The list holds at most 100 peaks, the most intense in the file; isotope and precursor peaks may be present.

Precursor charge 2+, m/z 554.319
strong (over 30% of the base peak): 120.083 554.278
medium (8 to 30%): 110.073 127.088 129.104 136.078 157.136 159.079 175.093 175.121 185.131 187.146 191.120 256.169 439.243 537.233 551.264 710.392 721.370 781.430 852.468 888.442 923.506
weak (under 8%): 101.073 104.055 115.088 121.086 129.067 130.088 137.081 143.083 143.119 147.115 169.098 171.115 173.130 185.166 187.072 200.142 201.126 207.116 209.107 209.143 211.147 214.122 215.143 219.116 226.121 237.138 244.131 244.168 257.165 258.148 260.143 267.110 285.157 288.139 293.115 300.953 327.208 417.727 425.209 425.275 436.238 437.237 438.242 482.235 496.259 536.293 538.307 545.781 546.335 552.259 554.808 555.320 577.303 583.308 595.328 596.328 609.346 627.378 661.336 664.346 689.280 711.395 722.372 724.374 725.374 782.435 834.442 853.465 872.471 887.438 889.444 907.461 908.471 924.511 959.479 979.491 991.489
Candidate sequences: {"ALAAATALSYR": "99%"}
PTMs: none | Chemical formula: C49H82N14O15 | Calculated mass: 1106.6084 Da | Cleavages seen: 7 of 10 | Source protein: DUF3042 family protein (KII88_07185, A0AB35G150) | Species: Leuconostoc gelidum | Precursor neutral mass: 1106.623 Da | Peptide ends: one end was not made by the enzyme
Fragment assignments: 136.078 (immonium Y), 137.081 (immonium Y 13C), 157.136 (a2), 175.121 (y1), 185.131 (b2), 214.122 (int AAA), 226.121 (int AAT-18), 244.131 (int AAT), 256.169 (b3), 327.208 (b4), 538.307 (y4), 609.346 (y5), 710.392 (y6), 711.395 (y6 13C), 781.430 (y7), 782.435 (y7 13C), 852.468 (y8), 853.465 (y8 13C), 923.506 (y9), 924.511 (y9 13C)

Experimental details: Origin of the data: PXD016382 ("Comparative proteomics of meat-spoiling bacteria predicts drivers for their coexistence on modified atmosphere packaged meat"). Sample conditions: material: bacterial cells; medium: meat simulation medium; time: exponential growth phase. The proteins were cleaved with trypsin. Data were collected with HCD fragmentation on Q Exactive HF-X.